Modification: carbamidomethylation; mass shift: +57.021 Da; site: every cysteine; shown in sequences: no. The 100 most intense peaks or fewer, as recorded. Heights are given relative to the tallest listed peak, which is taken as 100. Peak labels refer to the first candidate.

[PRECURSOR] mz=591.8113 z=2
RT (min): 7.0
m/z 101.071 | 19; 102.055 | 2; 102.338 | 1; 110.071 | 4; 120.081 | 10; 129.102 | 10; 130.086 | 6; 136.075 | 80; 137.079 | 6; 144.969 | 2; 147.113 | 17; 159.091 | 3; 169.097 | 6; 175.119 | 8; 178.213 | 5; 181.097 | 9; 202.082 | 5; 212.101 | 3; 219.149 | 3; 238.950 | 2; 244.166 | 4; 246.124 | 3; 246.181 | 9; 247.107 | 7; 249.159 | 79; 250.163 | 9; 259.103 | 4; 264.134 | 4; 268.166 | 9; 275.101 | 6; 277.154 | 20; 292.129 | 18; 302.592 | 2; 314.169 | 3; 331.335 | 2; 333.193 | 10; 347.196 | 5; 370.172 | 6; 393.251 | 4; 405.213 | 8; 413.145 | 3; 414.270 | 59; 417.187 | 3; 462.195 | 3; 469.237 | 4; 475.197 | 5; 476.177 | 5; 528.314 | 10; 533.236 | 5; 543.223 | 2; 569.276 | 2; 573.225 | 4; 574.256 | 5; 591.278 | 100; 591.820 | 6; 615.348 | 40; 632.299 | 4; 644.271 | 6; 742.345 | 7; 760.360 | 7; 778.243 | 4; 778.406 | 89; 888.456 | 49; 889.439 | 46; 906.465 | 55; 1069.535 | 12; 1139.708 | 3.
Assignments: immonium Q = 101.071, y1-18 = 129.102, y1-17 = 130.086, immonium Y = 136.075, immonium Y iso1 = 137.079, y1 = 147.113, int PA = 169.097, int SN = 202.082, int NP = 212.101, y2 = 246.181, a2 = 249.159, a2 iso1 = 250.163, int YQ-28 = 264.134, int PAV = 268.166, b2 = 277.154, int YQ = 292.129, int SNPA = 370.172, b3 = 405.213, y4 = 414.270, int YSNP = 462.195, y5 = 528.314, y6 = 615.348, y7 = 778.406, y8-18 = 888.456, y8-17 = 889.439, y8 = 906.465, y9 = 1069.535
Candidates, best first:
  LYQYSNPAVK (confidence 99%)
Modified residues: none
Theoretical neutral mass: 1181.6081 Da
Error: -0.0 ppm
Explained intensity: 71%
Bond coverage: 8 of 9
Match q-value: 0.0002

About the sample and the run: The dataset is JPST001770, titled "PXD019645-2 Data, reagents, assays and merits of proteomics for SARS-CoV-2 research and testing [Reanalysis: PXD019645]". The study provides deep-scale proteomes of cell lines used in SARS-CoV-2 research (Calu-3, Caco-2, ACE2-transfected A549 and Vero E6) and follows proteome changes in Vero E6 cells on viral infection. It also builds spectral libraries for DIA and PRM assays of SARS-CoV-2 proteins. Cleaved with trypsin. Spectra were acquired on Orbitrap Fusion Lumos.